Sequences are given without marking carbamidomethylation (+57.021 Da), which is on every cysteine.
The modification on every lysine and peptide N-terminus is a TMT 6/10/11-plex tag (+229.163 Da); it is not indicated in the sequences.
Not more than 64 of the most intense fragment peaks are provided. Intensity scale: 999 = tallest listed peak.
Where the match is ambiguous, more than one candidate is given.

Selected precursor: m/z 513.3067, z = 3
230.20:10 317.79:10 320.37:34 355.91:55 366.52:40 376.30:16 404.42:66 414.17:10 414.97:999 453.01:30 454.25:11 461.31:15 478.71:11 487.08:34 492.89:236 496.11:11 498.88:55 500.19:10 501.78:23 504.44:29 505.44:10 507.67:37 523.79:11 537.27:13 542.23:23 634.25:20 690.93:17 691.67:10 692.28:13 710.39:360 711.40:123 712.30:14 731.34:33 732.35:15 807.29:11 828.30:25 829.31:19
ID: AQLPAPPPPAPPR (confidence 90%)
Modifications: only the fixed ones
Theoretical neutral mass: 1536.8979 Da
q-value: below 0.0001
Neutral mass: 1536.898 Da
Explained peaks: 404.42 = b6^2, 414.97 = y8^2, 498.88 = y10^2, 542.23 = b3, 634.25 = y6, 710.39 = b5, 711.40 = b5 iso1, 731.34 = y7, 732.35 = y7 iso1, 828.30 = y8

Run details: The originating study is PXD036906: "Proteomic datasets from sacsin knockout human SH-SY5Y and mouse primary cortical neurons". This sample is of Mus musculus origin. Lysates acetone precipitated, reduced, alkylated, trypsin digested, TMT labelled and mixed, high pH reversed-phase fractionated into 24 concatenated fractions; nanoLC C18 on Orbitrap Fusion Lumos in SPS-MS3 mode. The sample was digested using trypsin. Fragmentation: CID. MS2 resolution: low (0.5 m/z tolerance).